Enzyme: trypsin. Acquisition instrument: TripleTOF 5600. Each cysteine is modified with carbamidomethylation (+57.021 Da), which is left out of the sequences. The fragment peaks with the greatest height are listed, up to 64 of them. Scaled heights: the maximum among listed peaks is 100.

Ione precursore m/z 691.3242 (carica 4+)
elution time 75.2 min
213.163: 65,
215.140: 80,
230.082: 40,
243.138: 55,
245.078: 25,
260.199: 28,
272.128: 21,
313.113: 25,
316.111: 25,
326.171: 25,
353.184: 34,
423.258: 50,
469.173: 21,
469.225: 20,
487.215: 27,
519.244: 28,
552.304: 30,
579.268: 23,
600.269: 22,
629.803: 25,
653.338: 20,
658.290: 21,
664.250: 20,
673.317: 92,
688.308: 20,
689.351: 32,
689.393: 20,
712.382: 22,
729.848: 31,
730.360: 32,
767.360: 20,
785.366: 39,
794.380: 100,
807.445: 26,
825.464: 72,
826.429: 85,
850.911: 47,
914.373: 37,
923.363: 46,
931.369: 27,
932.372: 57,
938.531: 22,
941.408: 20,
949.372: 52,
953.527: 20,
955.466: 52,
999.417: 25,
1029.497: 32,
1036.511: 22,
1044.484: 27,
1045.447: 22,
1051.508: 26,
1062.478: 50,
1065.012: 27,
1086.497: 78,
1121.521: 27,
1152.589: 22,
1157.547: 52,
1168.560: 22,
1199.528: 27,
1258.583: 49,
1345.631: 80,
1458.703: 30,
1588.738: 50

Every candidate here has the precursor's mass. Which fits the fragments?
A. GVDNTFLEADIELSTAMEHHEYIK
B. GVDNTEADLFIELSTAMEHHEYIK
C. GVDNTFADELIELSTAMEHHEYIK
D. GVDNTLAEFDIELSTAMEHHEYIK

Select C (GVDNTFADELIELSTAMEHHEYIK). Count of matched b and y ions: 21 for A, 20 for B, 23 for C and 20 for D.

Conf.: 90%
Matched peaks: 245.078: internal-DE | 260.199: y2 | 272.128: b3 | 423.258: y3 | 469.225: y7-H2O^2 | 487.215: b5 | 552.304: y4 | 579.268: y9^2 | 629.803: y10^2 | 673.317: y11^2 | 689.351: y5 | 729.848: y12^2 | 785.366: y13-H2O^2 | 794.380: y13^2 | 826.429: y6 | 850.911: y14^2 | 931.369: b9-H2O | 932.372: b9-NH3 | 949.372: b9 | 955.466: y7 | 1029.497: y17^2 | 1044.484: b10-H2O | 1045.447: b10-NH3 | 1062.478: b10 | 1065.012: y18^2 | 1086.497: y8 | 1157.547: y9 | 1258.583: y10 | 1345.631: y11 | 1458.703: y12 | 1588.738: b15-NH3